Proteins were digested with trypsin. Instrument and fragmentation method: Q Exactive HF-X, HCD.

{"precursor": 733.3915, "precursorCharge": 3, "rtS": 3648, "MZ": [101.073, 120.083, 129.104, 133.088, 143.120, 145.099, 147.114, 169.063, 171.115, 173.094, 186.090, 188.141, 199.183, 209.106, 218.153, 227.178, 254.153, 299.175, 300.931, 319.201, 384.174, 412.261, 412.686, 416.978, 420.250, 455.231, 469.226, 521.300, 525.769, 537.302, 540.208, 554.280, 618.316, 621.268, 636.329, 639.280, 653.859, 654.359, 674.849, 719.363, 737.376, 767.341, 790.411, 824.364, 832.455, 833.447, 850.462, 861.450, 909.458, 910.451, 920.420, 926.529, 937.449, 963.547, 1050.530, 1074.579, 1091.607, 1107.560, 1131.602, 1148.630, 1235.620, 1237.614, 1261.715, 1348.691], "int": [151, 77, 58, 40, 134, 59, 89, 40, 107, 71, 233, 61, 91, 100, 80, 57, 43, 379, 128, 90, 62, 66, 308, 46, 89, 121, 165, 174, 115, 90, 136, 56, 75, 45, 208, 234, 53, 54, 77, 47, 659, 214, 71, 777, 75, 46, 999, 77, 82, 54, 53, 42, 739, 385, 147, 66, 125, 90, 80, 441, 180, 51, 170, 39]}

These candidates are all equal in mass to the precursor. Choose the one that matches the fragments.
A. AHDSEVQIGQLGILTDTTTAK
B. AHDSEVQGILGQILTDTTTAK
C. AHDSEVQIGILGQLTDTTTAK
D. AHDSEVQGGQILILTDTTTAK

B - AHDSEVQGILGQILTDTTTAK. Matched b and y ions per candidate: 21 for A, 29 for B, 21 for C and 20 for D.

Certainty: high
Explained peaks: {"immonium Q": 101.073, "y1-H2O": 129.104, "int GI-CO": 143.120, "int TA-CO": 145.099, "y1": 147.114, "int GI": 171.115, "int TA": 173.094, "int QG": 186.090, "int IL-CO": 199.183, "b2": 209.106, "y2": 218.153, "int IL": 227.178, "int QGI": 299.175, "y3": 319.201, "b7++": 384.174, "int QGIL": 412.261, "b8++": 412.686, "y4": 420.250, "b9++": 469.226, "y5": 521.300, "b10++": 525.769, "y10-H2O++": 537.302, "b5": 540.208, "b11++": 554.280, "b12++": 618.316, "b6-H2O": 621.268, "y6": 636.329, "b6": 639.280, "b13++": 674.849, "y7-H2O": 719.363, "y7": 737.376, "b7": 767.341, "b8": 824.364, "y8-H2O": 832.455, "y8": 850.462, "a9": 909.458, "b9-NH3": 920.420, "b9": 937.449, "y9": 963.547, "b10": 1050.530, "y10-NH3": 1074.579, "y10": 1091.607, "b11": 1107.560, "y11-NH3": 1131.602, "y11": 1148.630, "b12": 1235.620, "y12": 1261.715, "b13": 1348.691}